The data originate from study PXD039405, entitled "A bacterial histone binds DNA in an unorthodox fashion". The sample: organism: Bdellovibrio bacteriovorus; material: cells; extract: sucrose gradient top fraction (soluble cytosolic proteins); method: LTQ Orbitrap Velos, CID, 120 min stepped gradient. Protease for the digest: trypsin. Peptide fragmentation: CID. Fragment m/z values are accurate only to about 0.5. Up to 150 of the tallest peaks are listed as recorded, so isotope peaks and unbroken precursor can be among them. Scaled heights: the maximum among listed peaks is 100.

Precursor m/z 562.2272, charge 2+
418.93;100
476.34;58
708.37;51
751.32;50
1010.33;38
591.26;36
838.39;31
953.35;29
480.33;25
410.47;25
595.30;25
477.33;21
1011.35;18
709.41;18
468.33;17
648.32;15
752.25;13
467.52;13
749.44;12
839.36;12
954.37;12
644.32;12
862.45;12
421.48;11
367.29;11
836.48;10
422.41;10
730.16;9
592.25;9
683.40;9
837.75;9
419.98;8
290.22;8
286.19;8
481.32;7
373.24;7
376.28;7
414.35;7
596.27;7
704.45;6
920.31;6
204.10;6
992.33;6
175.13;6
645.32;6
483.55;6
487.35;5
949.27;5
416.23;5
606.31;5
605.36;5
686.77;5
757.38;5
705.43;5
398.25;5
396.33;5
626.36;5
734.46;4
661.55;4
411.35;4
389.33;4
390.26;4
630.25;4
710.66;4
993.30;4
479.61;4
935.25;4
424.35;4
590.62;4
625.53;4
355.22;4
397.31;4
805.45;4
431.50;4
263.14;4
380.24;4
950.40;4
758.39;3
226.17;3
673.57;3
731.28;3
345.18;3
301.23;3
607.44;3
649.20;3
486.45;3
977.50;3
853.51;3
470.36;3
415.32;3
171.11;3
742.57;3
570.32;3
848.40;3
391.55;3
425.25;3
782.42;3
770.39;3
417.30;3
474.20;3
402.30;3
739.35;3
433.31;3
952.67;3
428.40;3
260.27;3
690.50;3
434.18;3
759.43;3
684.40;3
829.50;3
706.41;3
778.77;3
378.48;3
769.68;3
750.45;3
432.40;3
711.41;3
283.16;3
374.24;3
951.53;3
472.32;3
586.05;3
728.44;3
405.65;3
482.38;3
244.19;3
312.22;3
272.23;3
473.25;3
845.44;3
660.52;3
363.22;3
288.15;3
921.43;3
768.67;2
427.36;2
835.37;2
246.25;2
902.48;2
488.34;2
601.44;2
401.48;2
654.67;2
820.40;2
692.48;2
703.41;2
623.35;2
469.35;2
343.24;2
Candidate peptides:
1) LGDSC(cam)DWDR (99%)
Chemical formula: C45H66N14O18S
Intensity explained: 35%
Bond coverage: 8 of 8
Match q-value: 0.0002
Measured neutral mass: 1122.440 Da
Residues whose order the peaks leave open: none
Peak assignments:
  171.11 b2
  175.13 y1
  286.19 b3
  290.22 y2
  355.22 b4-H2O
  367.29 y5-H2O++
  373.24 b4
  468.33 y7-H2O++
  476.34 y3
  591.26 y4
  592.25 y4 isotope
  630.25 b6-H2O
  648.32 b6
  649.20 b6 isotope
  751.32 y5
  752.25 y5 isotope
  838.39 y6
  839.36 y6 isotope
  949.27 b8
  950.40 b8 isotope
  953.35 y7
  954.37 y7 isotope
  992.33 y8-H2O
  1010.33 y8
  1011.35 y8 isotope